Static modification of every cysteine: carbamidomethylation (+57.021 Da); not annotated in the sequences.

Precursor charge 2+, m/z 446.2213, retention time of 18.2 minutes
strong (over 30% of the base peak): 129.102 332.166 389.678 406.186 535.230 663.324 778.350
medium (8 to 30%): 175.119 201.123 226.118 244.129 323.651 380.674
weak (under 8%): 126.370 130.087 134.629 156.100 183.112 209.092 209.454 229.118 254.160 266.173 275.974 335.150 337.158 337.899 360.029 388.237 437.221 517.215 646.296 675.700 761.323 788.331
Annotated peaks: 175.119 is y1 +R | 335.150 is y2 +C | 406.186 is y3 +A | 535.230 is y4 +E | 663.324 is y5 +K | 332.166 is y5++ | 778.350 is y6 +D | 389.678 is y6++ | 229.118 is b2 +ID | 517.215 is y4-H2O | 646.296 is y5-NH3 | 323.651 is y5-NH3++ | 761.323 is y6-NH3 | 380.674 is y6-H2O++ | 201.123 is a2 | 244.129 is int. DK
Ranking: {"IDKEACR": "99%"}
PTMs: only the fixed ones
Calculated monoisotopic mass: 890.4280 Da
Matched intensity: 74%
Bond coverage: 6 of 6
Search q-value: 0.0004
Species: Homo sapiens
Neutral mass: 890.428 Da
Order not fixed by the main ion series: none

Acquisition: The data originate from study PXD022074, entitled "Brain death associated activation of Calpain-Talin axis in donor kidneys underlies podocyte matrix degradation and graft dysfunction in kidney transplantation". organism=Homo sapiens. The sample: run type: fraction series; material: kidney cortex biopsy, pooled; fraction: gel slice 21. Proteolysis was carried out with trypsin. Run on Q Exactive HF.